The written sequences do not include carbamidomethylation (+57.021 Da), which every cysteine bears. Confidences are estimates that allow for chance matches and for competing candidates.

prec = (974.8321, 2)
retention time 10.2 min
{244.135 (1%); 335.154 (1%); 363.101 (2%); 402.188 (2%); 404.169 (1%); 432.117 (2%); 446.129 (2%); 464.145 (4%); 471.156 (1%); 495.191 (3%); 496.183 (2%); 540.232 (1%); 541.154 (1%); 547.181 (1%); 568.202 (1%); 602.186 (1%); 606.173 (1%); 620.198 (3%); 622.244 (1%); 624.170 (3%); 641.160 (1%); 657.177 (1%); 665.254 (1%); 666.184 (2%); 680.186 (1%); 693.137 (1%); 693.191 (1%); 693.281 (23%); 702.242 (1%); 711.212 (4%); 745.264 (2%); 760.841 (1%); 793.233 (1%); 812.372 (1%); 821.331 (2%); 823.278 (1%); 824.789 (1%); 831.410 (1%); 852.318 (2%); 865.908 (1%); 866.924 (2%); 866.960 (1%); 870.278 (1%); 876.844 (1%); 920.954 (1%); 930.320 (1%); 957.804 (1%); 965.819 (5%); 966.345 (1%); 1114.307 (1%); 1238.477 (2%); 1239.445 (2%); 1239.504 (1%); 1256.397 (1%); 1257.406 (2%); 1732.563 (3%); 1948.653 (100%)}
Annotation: 335.15 = y(2); 693.28 = y(5); 821.33 = y(6); 1238.48 = y(9); 823.28 = y(12)^2+; 1732.56 = y(13); 464.15 = b(4); 624.17 = b(5); 711.21 = b(6); 1256.40 = b(10); 446.13 = b(4)-H2O; 606.17 = b(5)-H2O; 693.19 = b(6)-H2O; 965.82 = prec-H2O^2+; 1948.65 = prec
ID: TN[Deamidated]SCCSPCCQPTCCR
Confidence: 98%
Elemental formula: C69H113N25O29S6
Mass error: +1.9 ppm
Share of listed intensity explained: 72%
Neutral mass: 1947.650 Da
Stretches of unproven order: T1-N2, P7-C9, P11-C13, C14-R15

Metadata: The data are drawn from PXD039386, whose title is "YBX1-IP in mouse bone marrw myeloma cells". Organism of origin: Mus musculus. Sample details: material: bone marrow myeloma cells; treatment: immunoprecipitation with anti-YBX1 antibody; extract: YBX1 immunoprecipitate, in-gel trypsin digest. The enzyme used for digestion was trypsin. Acquisition details: instrument Q Exactive HF, fragmentation CID.